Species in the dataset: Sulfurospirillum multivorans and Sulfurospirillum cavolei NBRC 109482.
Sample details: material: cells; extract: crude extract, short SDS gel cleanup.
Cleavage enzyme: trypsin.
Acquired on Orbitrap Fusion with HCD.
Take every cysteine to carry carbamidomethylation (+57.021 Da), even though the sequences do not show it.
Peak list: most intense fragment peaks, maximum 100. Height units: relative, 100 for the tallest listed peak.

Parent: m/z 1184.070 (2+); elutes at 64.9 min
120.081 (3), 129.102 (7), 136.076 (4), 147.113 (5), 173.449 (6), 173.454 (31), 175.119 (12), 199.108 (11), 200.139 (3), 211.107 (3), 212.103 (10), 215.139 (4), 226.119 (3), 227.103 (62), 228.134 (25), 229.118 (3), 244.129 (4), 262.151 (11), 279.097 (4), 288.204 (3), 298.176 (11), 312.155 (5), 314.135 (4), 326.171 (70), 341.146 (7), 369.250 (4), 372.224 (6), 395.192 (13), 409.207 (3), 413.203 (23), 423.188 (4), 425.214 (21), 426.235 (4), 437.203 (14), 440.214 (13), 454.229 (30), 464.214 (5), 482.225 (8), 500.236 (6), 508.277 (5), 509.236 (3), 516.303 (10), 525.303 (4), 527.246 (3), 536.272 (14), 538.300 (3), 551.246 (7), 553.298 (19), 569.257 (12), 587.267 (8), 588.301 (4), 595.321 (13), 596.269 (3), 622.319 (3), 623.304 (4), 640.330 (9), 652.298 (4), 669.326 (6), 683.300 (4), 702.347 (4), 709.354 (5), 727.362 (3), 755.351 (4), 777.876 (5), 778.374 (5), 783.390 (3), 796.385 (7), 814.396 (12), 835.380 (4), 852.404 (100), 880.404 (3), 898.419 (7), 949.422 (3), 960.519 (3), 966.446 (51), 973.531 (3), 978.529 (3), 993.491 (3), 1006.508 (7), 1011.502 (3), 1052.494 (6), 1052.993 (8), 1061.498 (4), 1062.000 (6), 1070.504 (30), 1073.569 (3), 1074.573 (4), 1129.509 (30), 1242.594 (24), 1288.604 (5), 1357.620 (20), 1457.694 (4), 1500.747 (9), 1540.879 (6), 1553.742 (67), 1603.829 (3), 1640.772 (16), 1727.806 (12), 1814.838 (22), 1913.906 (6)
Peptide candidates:
1. LNPEVSSSPVDLYNPCGLYSR, 0.99
PTMs: only the fixed ones
Calculated mass: 2366.1213 Da
Bonds covered: 17 of 20
Precursor neutral mass: 2366.125 Da
Assigned peaks: Imm-Y = 136.076, y1 = 175.119, int. PE-CO = 199.108, a2 = 200.139, b2-NH3 = 211.107, int. NP = 212.103, int. PE = 227.103, b2 = 228.134, int. EV = 229.118, y2 = 262.151, int. PVD = 312.155, int. PEV = 326.171, int. NPE = 341.146, int. PEVS = 413.203, y3 = 425.214, a4 = 426.235, b4-NH3 = 437.203, int. NPEV = 440.214, b4 = 454.229, int. PEVSS = 500.236, a5 = 525.303, b5-NH3 = 536.272, y4 = 538.300, b5 = 553.298, int. PEVSSS = 587.267, int. PVDLY = 588.301, y5 = 595.321, b6-H2O = 622.319, b6-NH3 = 623.304, b6 = 640.330, int. PVDLYN = 702.347, b7-H2O = 709.354, b7 = 727.362, y6 = 755.351, b8-H2O = 796.385, b8 = 814.396, y7-NH3 = 835.380, y7 = 852.404, y8-NH3 = 949.422, y8 = 966.446, b10-NH3 = 993.491, y19-H2O^2+ = 1061.498, y19-NH3^2+ = 1062.000, y19^2+ = 1070.504, y9 = 1129.509, y10 = 1242.594, y11 = 1357.620, y13 = 1553.742, y14 = 1640.772, y15 = 1727.806, y16 = 1814.838, y17 = 1913.906